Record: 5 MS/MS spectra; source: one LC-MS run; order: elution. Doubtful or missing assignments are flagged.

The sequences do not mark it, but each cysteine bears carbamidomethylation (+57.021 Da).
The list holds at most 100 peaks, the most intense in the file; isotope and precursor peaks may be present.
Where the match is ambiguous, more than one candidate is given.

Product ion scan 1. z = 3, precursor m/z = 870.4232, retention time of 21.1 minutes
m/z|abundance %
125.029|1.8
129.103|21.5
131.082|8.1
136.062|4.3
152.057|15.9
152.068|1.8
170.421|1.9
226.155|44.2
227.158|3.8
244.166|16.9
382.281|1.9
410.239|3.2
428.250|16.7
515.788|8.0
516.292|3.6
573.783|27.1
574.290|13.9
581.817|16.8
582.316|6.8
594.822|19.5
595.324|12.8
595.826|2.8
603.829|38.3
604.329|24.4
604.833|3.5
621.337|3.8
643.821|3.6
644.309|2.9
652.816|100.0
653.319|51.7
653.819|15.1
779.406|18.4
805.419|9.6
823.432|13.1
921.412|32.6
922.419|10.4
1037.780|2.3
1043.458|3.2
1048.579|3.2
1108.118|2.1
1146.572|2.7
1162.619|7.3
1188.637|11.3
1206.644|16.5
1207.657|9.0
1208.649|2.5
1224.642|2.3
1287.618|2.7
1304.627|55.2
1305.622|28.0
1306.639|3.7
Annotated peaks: -
Proposed sequence: unidentified

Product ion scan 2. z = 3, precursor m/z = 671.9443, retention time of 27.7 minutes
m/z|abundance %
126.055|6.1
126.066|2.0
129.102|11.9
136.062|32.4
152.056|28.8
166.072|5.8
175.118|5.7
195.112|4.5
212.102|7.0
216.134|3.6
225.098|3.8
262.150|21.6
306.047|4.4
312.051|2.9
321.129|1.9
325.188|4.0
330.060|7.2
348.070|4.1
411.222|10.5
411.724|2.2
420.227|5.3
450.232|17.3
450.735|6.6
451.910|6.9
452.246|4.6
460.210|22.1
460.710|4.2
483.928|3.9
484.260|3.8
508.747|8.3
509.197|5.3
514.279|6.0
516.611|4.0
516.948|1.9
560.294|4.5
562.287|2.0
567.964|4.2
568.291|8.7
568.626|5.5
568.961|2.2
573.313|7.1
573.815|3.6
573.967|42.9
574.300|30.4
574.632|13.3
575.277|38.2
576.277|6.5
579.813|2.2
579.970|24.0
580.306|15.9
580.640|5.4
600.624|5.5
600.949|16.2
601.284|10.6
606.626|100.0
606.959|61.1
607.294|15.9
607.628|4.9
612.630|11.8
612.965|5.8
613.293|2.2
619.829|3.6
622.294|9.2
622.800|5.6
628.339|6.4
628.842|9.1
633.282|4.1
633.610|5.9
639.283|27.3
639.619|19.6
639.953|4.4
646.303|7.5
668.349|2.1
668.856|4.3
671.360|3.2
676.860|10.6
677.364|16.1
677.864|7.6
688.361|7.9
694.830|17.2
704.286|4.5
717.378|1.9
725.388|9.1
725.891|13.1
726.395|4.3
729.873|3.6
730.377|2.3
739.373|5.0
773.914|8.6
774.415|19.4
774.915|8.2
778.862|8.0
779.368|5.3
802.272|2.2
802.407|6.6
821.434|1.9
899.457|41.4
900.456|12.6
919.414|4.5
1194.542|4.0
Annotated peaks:
  175.118 y1
  262.150 y2
  575.277 y5
  688.361 y6
  802.407 y7
  899.457 y8
  450.232 y8²⁺
  514.279 y9²⁺
  460.210 y4-H2O
  509.197 b8-H3PO4²⁺
  639.283 prec-H3PO4³⁺
  325.188 int PNL
  450.735 y8²⁺ M+1
  576.277 y5 M+1
  639.619 prec-H3PO4³⁺ M+1
  639.953 prec-H3PO4³⁺ M+2
  900.456 y8 M+1
Proposed sequence: S[Phospho]RS[Phospho]NS[Phospho]KSKPNLPSESR
P(correct): 50%
Alternatives: S[Phospho]RS[Phospho]NSKS[Phospho]KPNLPSESR (40%)
Protein match: Serine/arginine-rich splicing factor 4 (SRSF4, Q08170)
Location: 444-459

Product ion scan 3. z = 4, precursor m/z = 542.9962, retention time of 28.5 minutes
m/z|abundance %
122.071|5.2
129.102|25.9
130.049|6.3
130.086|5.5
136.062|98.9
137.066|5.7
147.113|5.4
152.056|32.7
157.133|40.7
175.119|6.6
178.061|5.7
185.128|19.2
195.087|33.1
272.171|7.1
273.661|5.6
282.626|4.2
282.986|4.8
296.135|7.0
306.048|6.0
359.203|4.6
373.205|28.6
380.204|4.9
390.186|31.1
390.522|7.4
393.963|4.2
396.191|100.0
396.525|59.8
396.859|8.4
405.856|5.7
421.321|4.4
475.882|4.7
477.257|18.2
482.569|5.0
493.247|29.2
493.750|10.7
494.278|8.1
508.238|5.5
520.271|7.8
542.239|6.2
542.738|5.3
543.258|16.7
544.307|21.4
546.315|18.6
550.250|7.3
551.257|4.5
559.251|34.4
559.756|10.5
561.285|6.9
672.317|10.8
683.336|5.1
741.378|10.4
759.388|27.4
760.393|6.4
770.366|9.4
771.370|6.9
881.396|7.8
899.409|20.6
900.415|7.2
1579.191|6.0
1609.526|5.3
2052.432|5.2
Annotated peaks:
  147.113 y1
  373.205 y3
  561.285 y5
  759.388 y7
  380.204 y7²⁺
  477.257 y9²⁺
  195.087 b2
  296.135 b3
  129.102 y1-H2O
  130.086 y1-NH3
  741.378 y7-H2O
  559.251 b11-H3PO4²⁺
  559.756 b11-H3PO4²⁺ M+1
  760.393 y7 M+1
Proposed sequence: GHTDTEGRPPS[Phospho]PPPTSTPEK at M+1
P(correct): 70%
Alternatives: GHTDT[Phospho]EGRPPSPPPTSTPEK at M+1 (15%)
Protein match: Heat shock factor protein 1 (HSF1, Q00613)
Location: 353-372

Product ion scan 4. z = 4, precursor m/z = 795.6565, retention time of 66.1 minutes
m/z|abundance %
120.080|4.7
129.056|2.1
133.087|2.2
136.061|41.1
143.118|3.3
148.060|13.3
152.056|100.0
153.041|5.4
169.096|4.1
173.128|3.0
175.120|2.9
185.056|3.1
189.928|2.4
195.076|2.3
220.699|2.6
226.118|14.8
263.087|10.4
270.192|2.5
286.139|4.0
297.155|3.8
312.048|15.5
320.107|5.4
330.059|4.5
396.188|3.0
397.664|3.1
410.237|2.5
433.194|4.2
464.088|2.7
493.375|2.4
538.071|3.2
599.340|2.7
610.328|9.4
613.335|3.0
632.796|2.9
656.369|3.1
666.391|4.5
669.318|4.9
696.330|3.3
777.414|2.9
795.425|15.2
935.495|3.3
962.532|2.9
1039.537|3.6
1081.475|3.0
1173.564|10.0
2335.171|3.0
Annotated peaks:
  148.060 y1
  263.087 y2
  320.107 y3
  433.194 y4
  270.192 b2
  1173.564 b11
  175.120 b3-H2O²⁺
  610.328 b6-H3PO4
Proposed sequence: IRPSSS[Phospho]PPTVAPASASLPQPILSNQGILGDE
P(correct): 55%
Alternatives: IRPS[Phospho]SSPPTVAPASASLPQPILSNQGILGDE (15%); IRPSS[Phospho]SPPTVAPASASLPQPILSNQGILGDE (15%)
Protein match: Isoform 4 of Nischarin (NISCH, Q9Y2I1-4)
Location: 485-515

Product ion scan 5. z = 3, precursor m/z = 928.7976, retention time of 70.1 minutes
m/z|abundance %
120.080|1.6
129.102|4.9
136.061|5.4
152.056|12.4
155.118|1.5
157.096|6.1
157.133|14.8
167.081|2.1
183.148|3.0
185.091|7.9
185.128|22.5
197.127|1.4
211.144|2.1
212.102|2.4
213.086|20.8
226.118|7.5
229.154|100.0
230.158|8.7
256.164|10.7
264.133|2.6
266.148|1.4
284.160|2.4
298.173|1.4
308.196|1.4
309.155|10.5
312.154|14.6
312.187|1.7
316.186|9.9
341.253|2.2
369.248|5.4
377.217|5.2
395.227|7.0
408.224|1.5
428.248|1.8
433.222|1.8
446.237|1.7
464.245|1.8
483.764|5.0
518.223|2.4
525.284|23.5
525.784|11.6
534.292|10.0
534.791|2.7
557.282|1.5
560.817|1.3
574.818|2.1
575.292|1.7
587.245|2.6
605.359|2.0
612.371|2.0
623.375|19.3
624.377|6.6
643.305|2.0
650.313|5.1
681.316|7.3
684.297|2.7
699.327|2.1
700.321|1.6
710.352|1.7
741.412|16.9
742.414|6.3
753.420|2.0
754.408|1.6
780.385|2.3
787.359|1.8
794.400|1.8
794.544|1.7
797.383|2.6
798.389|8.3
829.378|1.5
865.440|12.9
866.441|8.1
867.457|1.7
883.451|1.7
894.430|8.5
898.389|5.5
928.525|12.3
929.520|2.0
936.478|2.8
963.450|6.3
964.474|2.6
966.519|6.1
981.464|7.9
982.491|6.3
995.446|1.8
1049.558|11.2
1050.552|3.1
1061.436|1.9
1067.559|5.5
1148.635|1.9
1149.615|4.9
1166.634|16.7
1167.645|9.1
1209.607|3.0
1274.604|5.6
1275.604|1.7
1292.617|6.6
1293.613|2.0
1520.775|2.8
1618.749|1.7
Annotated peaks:
  229.154 y2
  316.186 y3
  623.375 y6
  1618.749 y15
  185.128 b2
  256.164 b3
  369.248 b4
  612.371 b6
  741.412 b7
  966.519 b9
  483.764 b9²⁺
  1067.559 b10
  534.292 b10²⁺
  1166.634 b11
  211.144 y2-H2O
  298.173 y3-H2O
  605.359 y6-H2O
  1209.607 y12-H3PO4
  1520.775 y15-H3PO4
  1049.558 b10-H2O
  525.284 b10-H2O²⁺
  1148.635 b11-H2O
  1149.615 b11-NH3
  574.818 b11-H2O²⁺
  157.133 a2
  341.253 a4
  157.096 int PS-CO
  167.081 int PS-H2O
  185.091 int PS
  197.127 int VP
  213.086 int PD
  226.118 int PQ
  266.148 int VPS-H2O
  284.160 int VPS
  308.196 int PPL
  312.154 int VPD
  395.227 int PPLS
  428.248 int ALKD
  518.223 int PSFGE
  643.305 int PDVPSF
  120.080 Imm-F
  230.158 y2 M+1
  525.784 b10-H2O²⁺ M+1
  534.791 b10²⁺ M+1
  624.377 y6 M+1
  742.414 b7 M+1
  1050.552 b10-H2O M+1
  1167.645 b11 M+1
Proposed sequence: LAALKDEPQTVPDVPSFGES[Phospho]PPLSPI
P(correct): 80%
Alternatives: LAALKDEPQTVPDVPS[Phospho]FGESPPLSPI (10%)
Protein match: Transcription factor JunD (JUND, P17535)
Location: 236-261

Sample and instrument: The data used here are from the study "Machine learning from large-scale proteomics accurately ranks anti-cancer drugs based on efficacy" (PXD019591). The sample was taken from Homo sapiens. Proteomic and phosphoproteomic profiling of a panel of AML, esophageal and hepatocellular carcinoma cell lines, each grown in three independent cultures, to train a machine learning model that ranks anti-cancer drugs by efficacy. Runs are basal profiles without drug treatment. The sample: material: cancer cell line. Enzyme used for proteolysis: trypsin. Recorded with HCD fragmentation (instrument: Q Exactive Plus).